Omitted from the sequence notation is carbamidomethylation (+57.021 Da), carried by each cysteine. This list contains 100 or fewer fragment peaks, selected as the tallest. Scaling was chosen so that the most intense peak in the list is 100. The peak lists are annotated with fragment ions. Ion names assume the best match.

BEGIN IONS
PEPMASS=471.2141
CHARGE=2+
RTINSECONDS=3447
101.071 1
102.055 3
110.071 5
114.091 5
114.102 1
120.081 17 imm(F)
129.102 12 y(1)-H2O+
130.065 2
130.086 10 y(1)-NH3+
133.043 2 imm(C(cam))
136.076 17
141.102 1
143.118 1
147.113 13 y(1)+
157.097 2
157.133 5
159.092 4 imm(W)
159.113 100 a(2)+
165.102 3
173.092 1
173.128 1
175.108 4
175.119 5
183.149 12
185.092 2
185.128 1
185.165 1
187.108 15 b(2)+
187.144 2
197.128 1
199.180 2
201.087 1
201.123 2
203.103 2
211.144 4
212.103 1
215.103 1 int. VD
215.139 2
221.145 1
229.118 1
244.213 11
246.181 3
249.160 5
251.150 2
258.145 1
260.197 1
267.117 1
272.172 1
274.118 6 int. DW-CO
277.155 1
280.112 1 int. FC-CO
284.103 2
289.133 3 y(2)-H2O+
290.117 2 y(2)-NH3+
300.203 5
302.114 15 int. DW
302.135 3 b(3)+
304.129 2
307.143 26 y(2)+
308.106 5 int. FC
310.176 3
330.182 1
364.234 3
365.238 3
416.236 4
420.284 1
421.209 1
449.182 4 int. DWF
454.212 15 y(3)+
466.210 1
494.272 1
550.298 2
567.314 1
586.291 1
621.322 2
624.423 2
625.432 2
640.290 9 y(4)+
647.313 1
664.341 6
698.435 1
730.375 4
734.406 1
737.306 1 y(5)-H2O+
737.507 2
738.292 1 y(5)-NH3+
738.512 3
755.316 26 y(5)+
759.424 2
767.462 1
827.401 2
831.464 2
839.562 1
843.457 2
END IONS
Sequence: SVDWFCK
Match confidence: almost certain
PTMs: only the fixed ones
Formula: C43H60N10O12S
Monoisotopic mass: 940.4113 Da
Share of listed intensity explained: 61%
Bond coverage: 5 of 6
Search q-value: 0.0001
Organism: Entamoeba histolytica

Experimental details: Taxonomy: Entamoeba histolytica HM-1:IMSS. Experimental condition: strain: HM-1:IMSS; material: trophozoites; genotype: empty vector (pEhEx-HA mock); treatment: DSP crosslinking; medium: BIS medium; extract: anti-HA co-immunoprecipitation eluate. Digestion was done with trypsin. The data come from Orbitrap Fusion Lumos.